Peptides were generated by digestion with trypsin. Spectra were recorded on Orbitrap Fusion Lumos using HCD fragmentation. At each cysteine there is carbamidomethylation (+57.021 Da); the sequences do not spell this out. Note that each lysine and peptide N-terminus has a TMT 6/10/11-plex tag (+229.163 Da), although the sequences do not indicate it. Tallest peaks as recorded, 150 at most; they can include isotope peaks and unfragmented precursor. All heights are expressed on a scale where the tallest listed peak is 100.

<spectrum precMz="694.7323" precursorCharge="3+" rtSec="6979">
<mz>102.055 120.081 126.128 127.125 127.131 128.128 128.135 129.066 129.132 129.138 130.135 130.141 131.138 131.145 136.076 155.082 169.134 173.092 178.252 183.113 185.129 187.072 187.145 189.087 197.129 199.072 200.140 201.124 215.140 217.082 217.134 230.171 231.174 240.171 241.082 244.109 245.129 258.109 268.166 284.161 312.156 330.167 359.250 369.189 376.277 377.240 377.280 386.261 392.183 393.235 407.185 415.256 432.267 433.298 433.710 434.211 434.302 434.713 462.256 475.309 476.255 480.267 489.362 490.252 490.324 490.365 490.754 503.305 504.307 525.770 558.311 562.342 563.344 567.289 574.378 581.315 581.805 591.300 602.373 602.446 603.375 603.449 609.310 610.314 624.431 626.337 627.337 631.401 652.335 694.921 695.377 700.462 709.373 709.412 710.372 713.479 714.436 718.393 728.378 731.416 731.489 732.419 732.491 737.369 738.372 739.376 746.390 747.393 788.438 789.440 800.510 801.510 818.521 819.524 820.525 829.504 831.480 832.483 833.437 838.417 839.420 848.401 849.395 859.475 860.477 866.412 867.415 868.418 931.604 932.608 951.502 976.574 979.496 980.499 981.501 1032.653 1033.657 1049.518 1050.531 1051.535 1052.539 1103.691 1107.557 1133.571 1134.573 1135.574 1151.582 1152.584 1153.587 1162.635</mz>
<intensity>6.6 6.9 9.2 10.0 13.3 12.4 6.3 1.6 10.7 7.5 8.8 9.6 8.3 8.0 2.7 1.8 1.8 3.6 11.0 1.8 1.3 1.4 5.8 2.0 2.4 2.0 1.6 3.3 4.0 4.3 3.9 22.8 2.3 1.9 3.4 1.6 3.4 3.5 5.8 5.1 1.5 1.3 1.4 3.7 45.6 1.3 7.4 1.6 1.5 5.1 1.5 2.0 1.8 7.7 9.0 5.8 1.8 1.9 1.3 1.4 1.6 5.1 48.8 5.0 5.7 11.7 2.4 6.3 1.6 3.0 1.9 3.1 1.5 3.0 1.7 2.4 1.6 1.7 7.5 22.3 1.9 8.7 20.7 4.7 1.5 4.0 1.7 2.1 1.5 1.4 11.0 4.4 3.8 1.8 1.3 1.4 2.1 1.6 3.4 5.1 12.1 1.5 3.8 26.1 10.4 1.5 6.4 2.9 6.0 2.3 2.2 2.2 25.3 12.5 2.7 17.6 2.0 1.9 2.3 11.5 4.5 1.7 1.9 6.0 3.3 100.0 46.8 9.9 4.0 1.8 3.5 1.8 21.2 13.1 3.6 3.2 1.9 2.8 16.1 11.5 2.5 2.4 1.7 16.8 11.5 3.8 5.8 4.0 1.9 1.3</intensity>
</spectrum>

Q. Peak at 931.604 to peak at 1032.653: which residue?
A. Spacing 101.049 -> threonine (T), residue mass 101.048.

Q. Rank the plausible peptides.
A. YSEQEIATLSEILK (prob. 99%)

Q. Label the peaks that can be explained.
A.
- 102.055: imm E
- 126.128: reporter
- 127.125: reporter
- 127.131: reporter
- 128.128: reporter
- 128.135: reporter
- 129.132: reporter
- 129.138: reporter
- 130.135: reporter
- 130.141: reporter
- 131.138: reporter
- 131.145: reporter
- 136.076: imm Y
- 155.082: internal-AT-H2O
- 173.092: internal-AT
- 183.113: internal-LS-H2O
- 185.129: internal-IA
- 187.145: internal-TL-CO
- 189.087: internal-SE-CO
- 197.129: internal-TL-H2O
- 199.072: internal-SE-H2O
- 201.124: internal-LS
- 215.140: internal-TL
- 217.082: internal-SE
- 230.171: cleaved tag
- 231.174: cleaved tag isotope
- 258.109: internal-EQ
- 312.156: internal-LSE-H2O
- 330.167: internal-LSE
- 359.250: y1-NH3
- 376.277: y1
- 377.280: y1 isotope
- 393.235: b1
- 462.256: b2-H2O
- 480.267: b2
- 489.362: y2
- 490.365: y2 isotope
- 581.315: a3
- 591.300: b3-H2O
- 602.446: y3
- 603.449: y3 isotope
- 609.310: b3
- 610.314: b3 isotope
- 709.373: a4
- 710.372: a4 isotope
- 713.479: y4-H2O
- 731.489: y4
- 732.491: y4 isotope
- 737.369: b4
- 738.372: b4 isotope
- 739.376: b4 2nd isotope
- 800.510: y5-H2O
- 801.510: y5-H2O isotope
- 818.521: y5
- 819.524: y5 isotope
- 820.525: y5 2nd isotope
- 838.417: a5
- 839.420: a5 isotope
- 848.401: b5-H2O
- 866.412: b5
- 867.415: b5 isotope
- 868.418: b5 2nd isotope
- 931.604: y6
- 932.608: y6 isotope
- 951.502: a6
- 979.496: b6
- 980.499: b6 isotope
- 981.501: b6 2nd isotope
- 1032.653: y7
- 1033.657: y7 isotope
- 1050.531: b7
- 1051.535: b7 isotope
- 1052.539: b7 2nd isotope
- 1103.691: y8
- 1133.571: b8-H2O
- 1134.573: b8-H2O isotope
- 1135.574: b8-H2O 2nd isotope
- 1151.582: b8
- 1152.584: b8 isotope
- 1153.587: b8 2nd isotope

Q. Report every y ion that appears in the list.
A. y1, y2, y3, y4, y5, y6, y7 and y8.